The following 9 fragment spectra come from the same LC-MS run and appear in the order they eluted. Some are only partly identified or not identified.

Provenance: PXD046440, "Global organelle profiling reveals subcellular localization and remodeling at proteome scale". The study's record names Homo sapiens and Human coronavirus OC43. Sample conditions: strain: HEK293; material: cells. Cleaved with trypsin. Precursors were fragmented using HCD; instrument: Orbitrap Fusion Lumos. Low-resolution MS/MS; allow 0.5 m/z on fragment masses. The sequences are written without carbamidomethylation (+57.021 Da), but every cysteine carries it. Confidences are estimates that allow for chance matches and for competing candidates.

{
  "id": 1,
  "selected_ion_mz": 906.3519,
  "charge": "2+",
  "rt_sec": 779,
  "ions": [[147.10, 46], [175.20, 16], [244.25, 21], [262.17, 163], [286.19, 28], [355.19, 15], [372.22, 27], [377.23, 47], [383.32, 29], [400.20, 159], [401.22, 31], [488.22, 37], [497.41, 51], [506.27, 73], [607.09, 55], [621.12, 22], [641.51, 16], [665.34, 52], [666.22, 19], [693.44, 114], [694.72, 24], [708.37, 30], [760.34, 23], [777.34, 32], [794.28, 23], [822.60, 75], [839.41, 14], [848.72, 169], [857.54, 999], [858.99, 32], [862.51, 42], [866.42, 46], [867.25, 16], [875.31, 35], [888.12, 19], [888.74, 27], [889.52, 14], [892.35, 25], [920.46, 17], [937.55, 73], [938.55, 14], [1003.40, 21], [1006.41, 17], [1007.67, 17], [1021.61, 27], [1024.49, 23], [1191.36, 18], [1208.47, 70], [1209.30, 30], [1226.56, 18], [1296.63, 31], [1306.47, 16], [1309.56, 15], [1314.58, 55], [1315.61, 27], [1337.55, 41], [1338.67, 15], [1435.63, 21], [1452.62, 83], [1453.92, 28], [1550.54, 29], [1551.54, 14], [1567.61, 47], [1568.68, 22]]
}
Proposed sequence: RENPPVEDS(+79.97)SDEDDK [low] or RENPPVEDSS(+79.97)DEDDK [low]
Explained peaks (first sequence): {"precursor-H3PO4++": 857.54, "y2": 262.17, "b3": 400.20, "b6": 693.44, "b13-H3PO4": 1452.62, "b7": 822.60, "b8": 937.55, "y4": 506.27, "b11-H3PO4": 1208.47, "y12-H3PO4": 1314.58, "a6": 665.34, "b4": 497.41, "b14-H3PO4": 1567.61, "y3": 377.23, "y1": 147.10, "b12-H3PO4": 1337.55, "y4-H2O": 488.22, "y7": 875.31, "y7-H3PO4": 777.34, "b3 M+1": 401.22, "b11-H3PO4 M+1": 1209.30, "y6": 708.37, "b3-NH3": 383.32, "b13": 1550.54, "b2": 286.19, "a3": 372.22, "y8-H3PO4": 892.35, "b14-H3PO4 M+1": 1568.68, "b12": 1435.63, "y2-H2O": 244.25, "b8-NH3": 920.46, "b12-H3PO4 M+1": 1338.67, "b8 M+1": 938.55, "b13 M+1": 1551.54}

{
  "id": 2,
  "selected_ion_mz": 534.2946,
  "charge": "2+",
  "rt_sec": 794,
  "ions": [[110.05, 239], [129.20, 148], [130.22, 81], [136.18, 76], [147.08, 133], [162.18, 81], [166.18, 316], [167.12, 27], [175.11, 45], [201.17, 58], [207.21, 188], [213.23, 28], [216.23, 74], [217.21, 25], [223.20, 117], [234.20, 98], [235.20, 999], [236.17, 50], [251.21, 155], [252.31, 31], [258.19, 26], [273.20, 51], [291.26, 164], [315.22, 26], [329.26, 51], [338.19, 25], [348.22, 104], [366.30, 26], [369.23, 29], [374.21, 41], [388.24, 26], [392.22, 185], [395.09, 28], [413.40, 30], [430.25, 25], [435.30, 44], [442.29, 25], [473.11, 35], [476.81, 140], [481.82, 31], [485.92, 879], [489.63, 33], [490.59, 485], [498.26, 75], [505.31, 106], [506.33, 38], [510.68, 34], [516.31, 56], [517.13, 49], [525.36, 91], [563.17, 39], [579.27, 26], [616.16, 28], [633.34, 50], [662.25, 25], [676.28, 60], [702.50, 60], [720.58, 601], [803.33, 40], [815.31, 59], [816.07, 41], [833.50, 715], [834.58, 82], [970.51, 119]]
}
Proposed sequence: PHLSQLTGSK [high]
PTMs: none
Matched intensity: 69%
Explained peaks: {"b2": 235.20, "y9++": 485.92, "y8": 833.50, "y7": 720.58, "Imm-H": 110.05, "a2": 207.21, "y4": 392.22, "y3": 291.26, "y1-H2O": 129.20, "y9-H2O++": 476.81, "y1": 147.08, "y9": 970.51, "y5": 505.31, "b3": 348.22, "y2": 234.20, "precursor-H2O++": 525.36, "y8 M+1": 834.58, "y2-H2O": 216.23, "y7-H2O": 702.50, "b6": 676.28, "y3-H2O": 273.20, "y6": 633.34, "b4": 435.30, "y4-H2O": 374.21, "b5": 563.17, "y5 M+1": 506.33}

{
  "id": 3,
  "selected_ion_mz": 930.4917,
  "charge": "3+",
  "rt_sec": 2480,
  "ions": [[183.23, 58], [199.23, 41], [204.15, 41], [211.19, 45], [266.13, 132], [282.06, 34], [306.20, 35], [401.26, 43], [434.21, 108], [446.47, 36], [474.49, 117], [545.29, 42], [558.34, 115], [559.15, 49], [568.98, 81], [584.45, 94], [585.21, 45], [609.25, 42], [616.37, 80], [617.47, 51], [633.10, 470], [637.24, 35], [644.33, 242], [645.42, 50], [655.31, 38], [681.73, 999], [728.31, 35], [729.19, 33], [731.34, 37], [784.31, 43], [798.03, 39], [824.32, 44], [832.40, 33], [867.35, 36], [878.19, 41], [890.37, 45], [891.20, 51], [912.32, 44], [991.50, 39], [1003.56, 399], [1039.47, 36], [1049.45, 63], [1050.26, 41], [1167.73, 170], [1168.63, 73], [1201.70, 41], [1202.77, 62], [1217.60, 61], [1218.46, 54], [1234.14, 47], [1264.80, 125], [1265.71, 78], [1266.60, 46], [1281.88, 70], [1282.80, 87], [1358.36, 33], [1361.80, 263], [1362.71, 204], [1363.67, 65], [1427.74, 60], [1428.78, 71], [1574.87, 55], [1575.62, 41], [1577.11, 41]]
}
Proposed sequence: EPPPAYEPPAPAPLPPPSAPSLQPSRK picked at isotope +1 [medium] or EPPPAYEPPAPAPLPPPSAPSLQ(+0.98)PSRK [very low]
Explained peaks (first sequence): {"y13++": 681.73, "y12++": 633.10, "y20++": 1003.56, "y13": 1361.80, "y13 M+1": 1362.71, "y11": 1167.73, "y12": 1264.80, "y11++": 584.45, "y12 M+1": 1265.71, "y11 M+1": 1168.63, "y25++": 1281.88, "b10": 1049.45, "b12": 1217.60, "b14": 1427.74, "b12 M+1": 1218.46, "b7": 784.31, "a2": 199.23, "b10 M+1": 1050.26, "b6": 655.31, "b6-H2O": 637.24, "b3-H2O": 306.20}

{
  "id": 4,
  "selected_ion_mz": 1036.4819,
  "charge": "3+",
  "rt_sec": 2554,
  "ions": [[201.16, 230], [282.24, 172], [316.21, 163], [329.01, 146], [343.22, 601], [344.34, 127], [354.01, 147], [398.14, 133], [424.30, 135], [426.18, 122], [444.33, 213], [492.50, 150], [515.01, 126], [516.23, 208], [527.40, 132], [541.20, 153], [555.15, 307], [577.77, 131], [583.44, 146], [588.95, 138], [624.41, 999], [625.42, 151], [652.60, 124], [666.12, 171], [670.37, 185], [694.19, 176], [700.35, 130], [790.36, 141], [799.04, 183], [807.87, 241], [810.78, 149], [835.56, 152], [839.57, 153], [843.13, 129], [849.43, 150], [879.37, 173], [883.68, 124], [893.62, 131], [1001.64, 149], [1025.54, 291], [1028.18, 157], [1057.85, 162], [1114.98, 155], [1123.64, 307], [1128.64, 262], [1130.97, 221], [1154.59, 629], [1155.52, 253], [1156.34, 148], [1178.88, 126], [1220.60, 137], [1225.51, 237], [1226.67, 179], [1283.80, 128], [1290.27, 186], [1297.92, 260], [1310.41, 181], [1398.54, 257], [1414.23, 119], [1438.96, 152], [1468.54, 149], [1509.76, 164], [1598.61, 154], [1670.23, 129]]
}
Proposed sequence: ARGAPEEQDAEAGDAEAEDAEDAALPALPVK picked at isotope +1 [fairly high]
PTMs: none
Matched intensity: 35%
Explained peaks: {"y6": 624.41, "b11": 1154.59, "y3": 343.22, "y11": 1123.64, "b10": 1025.54, "b11 M+1": 1155.52, "b12": 1225.51, "b12 M+1": 1226.67, "y15": 1509.76, "y6 M+1": 625.42, "b15": 1468.54, "b16-H2O++": 790.36, "y5": 527.40, "b11++": 577.77}

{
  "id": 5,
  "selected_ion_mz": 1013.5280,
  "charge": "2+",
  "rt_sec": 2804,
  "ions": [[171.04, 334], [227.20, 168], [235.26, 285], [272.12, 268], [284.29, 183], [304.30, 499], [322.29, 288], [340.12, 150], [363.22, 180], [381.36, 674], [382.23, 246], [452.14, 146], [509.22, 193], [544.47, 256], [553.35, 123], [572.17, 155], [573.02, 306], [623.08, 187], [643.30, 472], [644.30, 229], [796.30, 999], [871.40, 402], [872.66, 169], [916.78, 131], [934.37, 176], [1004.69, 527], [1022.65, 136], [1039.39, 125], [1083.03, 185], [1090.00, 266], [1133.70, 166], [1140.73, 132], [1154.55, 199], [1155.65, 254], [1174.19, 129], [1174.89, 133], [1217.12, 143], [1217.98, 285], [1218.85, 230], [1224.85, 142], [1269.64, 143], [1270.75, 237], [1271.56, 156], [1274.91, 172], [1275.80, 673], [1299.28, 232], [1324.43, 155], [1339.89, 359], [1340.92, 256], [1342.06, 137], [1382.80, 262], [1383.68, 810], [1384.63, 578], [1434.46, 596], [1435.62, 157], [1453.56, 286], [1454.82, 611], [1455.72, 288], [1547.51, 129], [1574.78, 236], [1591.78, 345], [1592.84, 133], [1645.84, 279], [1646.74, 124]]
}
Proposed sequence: GTYIHALDN(+0.98)GLFTLGAPHK [medium]
Explained peaks: {"y15++": 796.30, "y13": 1383.68, "y3": 381.36, "y14": 1454.82, "y13 M+1": 1384.63, "precursor-H2O++": 1004.69, "b6": 643.30, "b8": 871.40, "y15": 1591.78, "y14 M+1": 1455.72, "b16": 1645.84, "y11": 1155.65, "y3 M+1": 382.23, "y12": 1270.75, "b15": 1574.78, "b6 M+1": 644.30, "y5": 509.22, "y2": 284.29, "y3-H2O": 363.22, "y12 M+1": 1271.56, "b5": 572.17, "y4": 452.14, "y10-H2O": 1022.65, "y15 M+1": 1592.84, "b16 M+1": 1646.74}

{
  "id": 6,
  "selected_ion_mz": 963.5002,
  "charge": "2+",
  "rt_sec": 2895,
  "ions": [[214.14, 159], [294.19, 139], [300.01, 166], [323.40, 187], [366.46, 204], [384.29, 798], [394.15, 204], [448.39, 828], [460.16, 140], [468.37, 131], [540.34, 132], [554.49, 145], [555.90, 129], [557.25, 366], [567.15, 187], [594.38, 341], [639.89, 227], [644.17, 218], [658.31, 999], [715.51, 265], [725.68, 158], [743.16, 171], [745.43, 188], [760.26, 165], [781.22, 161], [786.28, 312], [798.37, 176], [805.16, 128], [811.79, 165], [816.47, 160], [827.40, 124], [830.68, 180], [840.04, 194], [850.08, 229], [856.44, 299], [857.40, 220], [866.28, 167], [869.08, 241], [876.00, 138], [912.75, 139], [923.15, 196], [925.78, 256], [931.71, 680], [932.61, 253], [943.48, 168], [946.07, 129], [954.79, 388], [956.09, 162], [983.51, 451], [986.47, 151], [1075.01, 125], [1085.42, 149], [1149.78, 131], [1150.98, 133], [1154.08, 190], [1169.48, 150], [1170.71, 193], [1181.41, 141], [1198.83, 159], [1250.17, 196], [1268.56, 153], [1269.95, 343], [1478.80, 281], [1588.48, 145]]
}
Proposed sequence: PPQAYSVLSPEVPLPGM(+15.99)K [high]
PTMs: oxidation on M17
Matched intensity: 32%
Explained peaks: {"y6": 658.31, "y4": 448.39, "y9": 983.51, "precursor-H2O++": 954.79, "b5": 557.25, "b8": 856.44, "b14": 1478.80, "b6": 644.17, "b4": 394.15, "b9": 943.48, "b12": 1268.56, "b11": 1169.48, "y2": 294.19, "b5-NH3": 540.34}

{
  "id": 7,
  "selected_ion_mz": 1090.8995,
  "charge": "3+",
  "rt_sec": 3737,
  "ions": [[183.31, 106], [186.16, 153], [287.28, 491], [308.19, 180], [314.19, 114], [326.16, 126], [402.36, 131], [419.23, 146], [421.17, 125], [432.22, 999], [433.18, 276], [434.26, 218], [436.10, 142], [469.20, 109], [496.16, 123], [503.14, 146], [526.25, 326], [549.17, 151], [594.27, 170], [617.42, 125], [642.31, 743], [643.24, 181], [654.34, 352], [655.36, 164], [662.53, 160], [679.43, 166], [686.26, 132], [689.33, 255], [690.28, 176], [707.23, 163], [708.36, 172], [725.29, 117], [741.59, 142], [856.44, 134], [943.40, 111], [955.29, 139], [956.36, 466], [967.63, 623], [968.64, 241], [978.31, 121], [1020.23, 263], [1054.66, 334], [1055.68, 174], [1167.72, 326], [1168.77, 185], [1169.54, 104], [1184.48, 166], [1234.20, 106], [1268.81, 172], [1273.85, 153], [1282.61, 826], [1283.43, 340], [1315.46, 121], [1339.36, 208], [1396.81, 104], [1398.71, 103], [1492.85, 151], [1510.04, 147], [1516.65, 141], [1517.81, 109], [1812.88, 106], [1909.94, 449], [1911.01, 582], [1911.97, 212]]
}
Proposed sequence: TGQFCLPVSLEKPPQ(+0.98)AYSVLSPEVPLPGMK [medium]
Explained peaks: {"y4": 432.22, "y24++": 1282.61, "y6": 642.31, "y9": 967.63, "y18": 1911.01, "b3": 287.28, "y18++": 956.36, "y10": 1054.66, "y11": 1167.72, "y4 M+1": 433.18, "y19++": 1020.23, "b6-H2O": 689.33, "y9 M+1": 968.64, "y18 M+1": 1911.97, "y25++": 1339.36, "y11 M+1": 1168.77, "y6 M+1": 643.24, "y10 M+1": 1055.68, "b5": 594.27, "a6": 679.43, "b6": 707.23, "y24-H2O++": 1273.85, "y27++": 1492.85, "y8++": 436.10, "y7": 741.59, "b24++": 1315.46, "y23++": 1234.20}

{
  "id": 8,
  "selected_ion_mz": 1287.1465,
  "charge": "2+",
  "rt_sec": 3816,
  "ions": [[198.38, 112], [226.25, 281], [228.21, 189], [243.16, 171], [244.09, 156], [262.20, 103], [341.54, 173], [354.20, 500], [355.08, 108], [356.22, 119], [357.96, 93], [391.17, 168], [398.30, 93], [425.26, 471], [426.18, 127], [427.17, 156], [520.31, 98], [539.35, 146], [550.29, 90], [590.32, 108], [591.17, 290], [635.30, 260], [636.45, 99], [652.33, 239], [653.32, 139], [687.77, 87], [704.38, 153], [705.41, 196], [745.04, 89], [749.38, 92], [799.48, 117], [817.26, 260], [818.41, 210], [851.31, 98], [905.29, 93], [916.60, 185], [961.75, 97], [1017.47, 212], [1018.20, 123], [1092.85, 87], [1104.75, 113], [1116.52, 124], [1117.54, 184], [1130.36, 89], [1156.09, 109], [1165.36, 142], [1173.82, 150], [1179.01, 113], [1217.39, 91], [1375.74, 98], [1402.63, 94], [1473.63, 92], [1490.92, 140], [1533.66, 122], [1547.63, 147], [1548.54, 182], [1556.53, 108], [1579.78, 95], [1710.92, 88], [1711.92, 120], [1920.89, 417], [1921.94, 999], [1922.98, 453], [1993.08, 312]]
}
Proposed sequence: LNPQQAPLYGDCVVTVLLAEEDK picked at isotope +1 [medium] or LNPQQ(+0.98)APLYGDCVVTVLLAEEDK [very low] or LNPQ(+0.98)QAPLYGDCVVTVLLAEEDK [very low]
Explained peaks (first sequence): {"a4": 425.26, "y17": 1920.89, "y5": 591.17, "b6-NH3": 635.30, "y7": 817.26, "b6": 652.33, "y9": 1017.47, "b2": 228.21, "y8": 916.60, "y3": 391.17, "y6": 704.38, "y14": 1547.63, "y13": 1490.92, "y10": 1116.52, "y7-H2O": 799.48, "y2": 262.20, "b6-NH3 M+1": 636.45, "y4": 520.31, "y12": 1375.74, "y13-NH3": 1473.63, "b7": 749.38, "y15": 1710.92}

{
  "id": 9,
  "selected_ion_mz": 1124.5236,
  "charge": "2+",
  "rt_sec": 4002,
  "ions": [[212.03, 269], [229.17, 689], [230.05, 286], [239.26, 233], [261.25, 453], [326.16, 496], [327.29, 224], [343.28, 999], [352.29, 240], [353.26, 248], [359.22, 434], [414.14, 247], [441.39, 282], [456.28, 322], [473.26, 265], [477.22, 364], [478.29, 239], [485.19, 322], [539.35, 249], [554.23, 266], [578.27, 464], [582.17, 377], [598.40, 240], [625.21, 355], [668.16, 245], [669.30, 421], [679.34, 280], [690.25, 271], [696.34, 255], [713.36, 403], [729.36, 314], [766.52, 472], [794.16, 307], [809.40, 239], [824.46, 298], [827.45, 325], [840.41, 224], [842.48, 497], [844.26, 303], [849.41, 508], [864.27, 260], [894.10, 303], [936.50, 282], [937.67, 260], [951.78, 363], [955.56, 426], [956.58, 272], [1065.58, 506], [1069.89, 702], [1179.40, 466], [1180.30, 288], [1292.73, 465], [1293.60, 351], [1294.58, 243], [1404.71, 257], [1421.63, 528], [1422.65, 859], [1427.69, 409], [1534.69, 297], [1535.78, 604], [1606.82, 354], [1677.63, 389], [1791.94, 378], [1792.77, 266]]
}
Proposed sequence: NNNIDAAIEN(+0.98)IENMLTSENK [low] or NNNIDAAIENIENMLTSENK picked at isotope +1 [very low] or NNNIDAAIENIEN(+0.98)MLTSENK [very low]
Explained peaks (first sequence): {"b3": 343.28, "y12": 1422.65, "b2": 229.17, "y13": 1535.78, "y9": 1065.58, "b3-NH3": 326.16, "y5": 578.27, "y2": 261.25, "b9": 955.56, "b7": 713.36, "y4": 477.22, "y14": 1606.82, "b4": 456.28, "y8": 936.50, "b9 M+1": 956.58, "b2-NH3": 212.03, "b5-NH3": 554.23, "y12-H2O": 1404.71, "b7-NH3": 696.34, "b8-NH3": 809.40}